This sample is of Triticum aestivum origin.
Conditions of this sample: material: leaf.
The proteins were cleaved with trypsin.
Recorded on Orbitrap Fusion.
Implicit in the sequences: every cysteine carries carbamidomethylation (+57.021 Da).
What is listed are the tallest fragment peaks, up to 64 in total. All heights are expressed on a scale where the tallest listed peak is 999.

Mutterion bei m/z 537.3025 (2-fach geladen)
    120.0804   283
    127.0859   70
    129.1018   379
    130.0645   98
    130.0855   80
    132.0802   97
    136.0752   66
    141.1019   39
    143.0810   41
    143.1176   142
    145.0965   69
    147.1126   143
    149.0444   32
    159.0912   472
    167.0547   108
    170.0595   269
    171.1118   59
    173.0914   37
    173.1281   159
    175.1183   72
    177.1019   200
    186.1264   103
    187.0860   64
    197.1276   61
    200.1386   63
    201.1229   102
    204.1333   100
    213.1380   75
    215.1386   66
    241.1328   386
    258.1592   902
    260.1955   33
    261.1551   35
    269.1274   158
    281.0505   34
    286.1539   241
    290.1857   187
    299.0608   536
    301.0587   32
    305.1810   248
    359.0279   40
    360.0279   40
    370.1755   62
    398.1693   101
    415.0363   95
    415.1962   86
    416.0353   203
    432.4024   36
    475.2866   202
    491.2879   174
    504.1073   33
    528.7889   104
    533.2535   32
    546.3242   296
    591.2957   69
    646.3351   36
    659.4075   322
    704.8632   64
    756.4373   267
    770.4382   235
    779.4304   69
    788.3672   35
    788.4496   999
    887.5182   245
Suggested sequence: WVELAGLTGK
Certainty: 99%
Other contenders: nothing close
Modified residues: none; Precursor mass error: -1.2 ppm; Matched intensity: 53%; Measured neutral mass: 1072.590 Da
Fragment assignments:
y1: 147.1126
y2: 204.1333
y3: 305.1810
y5: 475.2866
y6: 546.3242
y7: 659.4075
y8: 788.4496
y9: 887.5182
b2: 286.1539
b3: 415.1962
y1-H2O: 129.1018
y1-NH3: 130.0855
y8-H2O: 770.4382
a2: 258.1592
prec-NH3++: 528.7889
internal GL-CO: 143.1176
internal GL: 171.1118
internal LT-H2O: 197.1276
internal LT: 215.1386
immonium W: 159.0912